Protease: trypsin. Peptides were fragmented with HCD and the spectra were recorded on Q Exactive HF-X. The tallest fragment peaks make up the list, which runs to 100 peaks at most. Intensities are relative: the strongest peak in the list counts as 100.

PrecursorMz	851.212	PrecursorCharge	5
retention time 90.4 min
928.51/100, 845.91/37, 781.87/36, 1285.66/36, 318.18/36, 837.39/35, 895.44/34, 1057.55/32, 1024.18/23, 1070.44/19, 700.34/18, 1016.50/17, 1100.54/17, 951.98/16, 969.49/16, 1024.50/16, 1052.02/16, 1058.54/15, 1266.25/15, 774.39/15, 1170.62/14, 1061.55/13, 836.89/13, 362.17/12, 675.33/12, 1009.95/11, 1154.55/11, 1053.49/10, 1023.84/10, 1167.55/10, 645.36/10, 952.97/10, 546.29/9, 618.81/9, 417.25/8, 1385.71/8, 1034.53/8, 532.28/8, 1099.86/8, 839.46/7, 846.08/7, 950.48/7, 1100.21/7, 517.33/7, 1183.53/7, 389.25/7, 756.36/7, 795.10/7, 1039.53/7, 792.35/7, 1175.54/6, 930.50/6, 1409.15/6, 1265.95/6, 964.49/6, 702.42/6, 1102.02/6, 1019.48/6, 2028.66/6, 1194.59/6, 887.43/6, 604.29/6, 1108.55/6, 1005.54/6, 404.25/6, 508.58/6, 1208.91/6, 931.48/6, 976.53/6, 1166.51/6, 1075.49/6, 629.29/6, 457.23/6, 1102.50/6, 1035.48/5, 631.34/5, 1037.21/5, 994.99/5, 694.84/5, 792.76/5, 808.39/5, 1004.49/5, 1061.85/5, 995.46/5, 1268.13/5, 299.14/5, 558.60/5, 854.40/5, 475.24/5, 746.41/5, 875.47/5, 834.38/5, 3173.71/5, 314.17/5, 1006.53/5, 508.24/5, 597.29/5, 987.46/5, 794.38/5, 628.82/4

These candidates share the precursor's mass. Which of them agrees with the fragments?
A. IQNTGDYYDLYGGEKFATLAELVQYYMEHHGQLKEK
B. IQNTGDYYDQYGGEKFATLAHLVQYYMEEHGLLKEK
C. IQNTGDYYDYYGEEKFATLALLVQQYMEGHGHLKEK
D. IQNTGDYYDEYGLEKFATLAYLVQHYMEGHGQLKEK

A: IQNTGDYYDLYGGEKFATLAELVQYYMEHHGQLKEK.

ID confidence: 0.99
Ions assigned: [(404.25, "y3"), (517.33, "y4"), (702.42, "y6"), (839.46, "y7"), (976.53, "y8"), (618.81, "y10++"), (700.34, "y11++"), (781.87, "y12++"), (845.91, "y13++"), (895.44, "y14++"), (597.29, "y14+++"), (951.98, "y15++"), (1016.50, "y16++"), (1052.02, "y17++"), (1108.55, "y18++"), (1194.59, "y20++"), (1268.13, "y21++"), (931.48, "y23+++"), (950.48, "y24+++"), (969.49, "y25+++"), (1023.84, "y26+++"), (1061.55, "y27+++"), (1099.86, "y28+++"), (1265.95, "y32+++"), (457.23, "b4"), (629.29, "b6"), (792.35, "b7"), (1070.44, "b9"), (1183.53, "b10"), (1075.49, "b19++"), (1175.54, "b21++"), (836.89, "y13-H2O++"), (837.39, "y13-NH3++"), (1166.51, "b10-NH3"), (1009.95, "b18-H2O++"), (1102.02, "b20-H2O++"), (1102.50, "b20-NH3++"), (314.17, "LAE internal")]
Likely also present: AVFVDLEPTVIDEVR (2+), giving b3 318.18, b4 417.25, b5 532.28, y5 631.34, b6 645.36, y8 928.51, y9 1057.55, y11 1285.66